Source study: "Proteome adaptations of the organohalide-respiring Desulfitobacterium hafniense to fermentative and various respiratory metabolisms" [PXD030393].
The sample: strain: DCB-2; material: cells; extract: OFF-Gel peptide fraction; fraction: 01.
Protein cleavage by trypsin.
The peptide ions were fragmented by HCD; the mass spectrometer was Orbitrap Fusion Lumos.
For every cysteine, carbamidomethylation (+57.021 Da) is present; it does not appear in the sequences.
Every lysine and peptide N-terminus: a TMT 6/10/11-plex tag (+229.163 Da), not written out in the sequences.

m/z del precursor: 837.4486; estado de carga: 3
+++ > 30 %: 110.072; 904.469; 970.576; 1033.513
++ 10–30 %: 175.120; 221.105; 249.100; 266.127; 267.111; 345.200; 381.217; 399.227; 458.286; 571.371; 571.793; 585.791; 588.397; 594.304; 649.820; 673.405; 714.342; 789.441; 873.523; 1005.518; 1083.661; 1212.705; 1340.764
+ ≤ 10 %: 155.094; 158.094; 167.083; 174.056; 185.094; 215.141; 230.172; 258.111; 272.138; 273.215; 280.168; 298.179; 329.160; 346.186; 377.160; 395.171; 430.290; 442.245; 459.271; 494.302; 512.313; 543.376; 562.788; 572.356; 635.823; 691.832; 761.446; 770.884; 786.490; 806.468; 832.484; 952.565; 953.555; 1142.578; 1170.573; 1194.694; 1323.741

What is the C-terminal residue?
R = arginine.

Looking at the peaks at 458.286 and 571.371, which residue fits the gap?
Difference 113.085, in line with leucine or isoleucine (L/I) (residue mass 113.084).

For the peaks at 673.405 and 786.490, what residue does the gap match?
Peak-to-peak difference 113.085; matches leucine or isoleucine (L/I), residue mass 113.084.

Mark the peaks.
175.120 is y1, 346.186 is y3, 459.271 is y4, 572.356 is y5, 673.405 is y6, 786.490 is y7, 873.523 is y8, 970.576 is y9, 1083.661 is y10, 1212.705 is y11, 1340.764 is y12, 345.200 is b1, 458.286 is b2, 571.371 is b3, 789.441 is b4, 904.469 is b5, 1033.513 is b6, 1170.573 is b7, 585.791 is b7++, 649.820 is b8++, 714.342 is b9++, 770.884 is b10++, 158.094 is y1-NH3, 272.138 is y2-NH3, 329.160 is y3-NH3, 442.245 is y4-NH3, 952.565 is y9-H2O, 953.555 is y9-NH3, 1194.694 is y11-H2O, 1323.741 is y12-NH3, 430.290 is a2, 543.376 is a3, 761.446 is a4, 1005.518 is a6, 1142.578 is a7, 167.083 is internal PS-H2O, 185.094 is internal PS, 215.141 is internal IT, 249.100 is internal EH-H2O, 258.111 is internal QE, 266.127 is internal HQ, 267.111 is internal EH, 280.168 is internal LPS-H2O, 298.179 is internal LPS, 377.160 is internal EHQ-H2O, 395.171 is internal EHQ, 399.227 is internal PSIT, 512.313 is internal PSITI, 110.072 is immonium H, 230.172 is tag ion

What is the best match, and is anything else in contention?
DLLW[+31.9898]DEHQELPSITILGNR
Probability: 90%

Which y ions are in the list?
y1, y3, y4, y5, y6, y7, y8, y9, y10, y11 and y12.

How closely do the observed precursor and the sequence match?
theoretical_mz=837.4411; error=+8.9 ppm.